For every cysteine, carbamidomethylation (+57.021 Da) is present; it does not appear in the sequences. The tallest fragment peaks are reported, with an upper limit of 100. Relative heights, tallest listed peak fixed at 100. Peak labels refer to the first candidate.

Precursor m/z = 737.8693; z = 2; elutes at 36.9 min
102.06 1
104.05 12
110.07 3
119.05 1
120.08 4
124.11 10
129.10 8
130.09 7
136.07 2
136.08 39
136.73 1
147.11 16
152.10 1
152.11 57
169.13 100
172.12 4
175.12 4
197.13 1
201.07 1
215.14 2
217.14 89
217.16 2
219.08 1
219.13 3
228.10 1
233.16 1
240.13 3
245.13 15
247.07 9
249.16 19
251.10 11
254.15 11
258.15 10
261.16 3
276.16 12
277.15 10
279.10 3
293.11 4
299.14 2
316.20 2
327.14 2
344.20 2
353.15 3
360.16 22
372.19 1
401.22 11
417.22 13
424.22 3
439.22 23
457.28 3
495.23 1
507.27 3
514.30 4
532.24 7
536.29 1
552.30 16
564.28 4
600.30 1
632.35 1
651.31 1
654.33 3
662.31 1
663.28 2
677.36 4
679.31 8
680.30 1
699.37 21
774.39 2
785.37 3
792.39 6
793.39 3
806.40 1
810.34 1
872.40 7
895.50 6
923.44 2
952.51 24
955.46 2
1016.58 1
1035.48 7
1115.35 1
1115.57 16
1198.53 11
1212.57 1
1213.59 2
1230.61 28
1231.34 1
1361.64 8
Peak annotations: 147.11 -> y1+, 276.16 -> y2+, 439.22 -> y3+, 552.30 -> y4+, 699.37 -> y5+, 895.50 -> y6+, 952.51 -> y7+, 1115.57 -> y8+, 1230.61 -> y9+, 1361.64 -> y10+, 245.13 -> b2+, 360.16 -> b3+, 923.44 -> b7+, 129.10 -> y1-H2O+, 130.09 -> y1-NH3+, 258.15 -> y2-H2O+, 217.14 -> a2+, 219.08 -> int(MD-CO), 233.16 -> int(FL-CO), 247.07 -> int(MD), 249.16 -> int(LY-CO), 251.10 -> int(DY-CO), 254.15 -> int(GK(+68.03)), 261.16 -> int(FL), 277.15 -> int(LY), 279.10 -> int(DY), 293.11 -> int(YE), 316.20 -> int(K(+68.03)F-CO), 344.20 -> int(K(+68.03)F), 401.22 -> int(GK(+68.03)F), 417.22 -> int(YGK(+68.03)), 424.22 -> int(FLY), 457.28 -> int(K(+68.03)FL), 514.30 -> int(GK(+68.03)FL), 532.24 -> int(DYGK(+68.03)), 564.28 -> int(YGK(+68.03)F), 102.06 -> immonium E, 104.05 -> immonium M, 120.08 -> immonium F, 136.08 -> immonium Y
Leading candidate: IMDYGK(+68.03)FLYEK (0.99)
Theoretical neutral mass: 1473.7214 Da
Mass error: +1.8 ppm
Bonds covered: 10 of 10
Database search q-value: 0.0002
Protein: Translation initiation factor IF-3 (infC, P0A709)
Residues the ladder does not order: none

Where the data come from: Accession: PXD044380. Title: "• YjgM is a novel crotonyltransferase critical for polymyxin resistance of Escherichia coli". The sample was prepared from Escherichia coli. Sample conditions: material: whole-cell protein; genotype: wild type; extract: crotonyl-lysine peptide enrichment. Enzyme used for proteolysis: trypsin. Acquisition details: instrument Q Exactive, fragmentation HCD.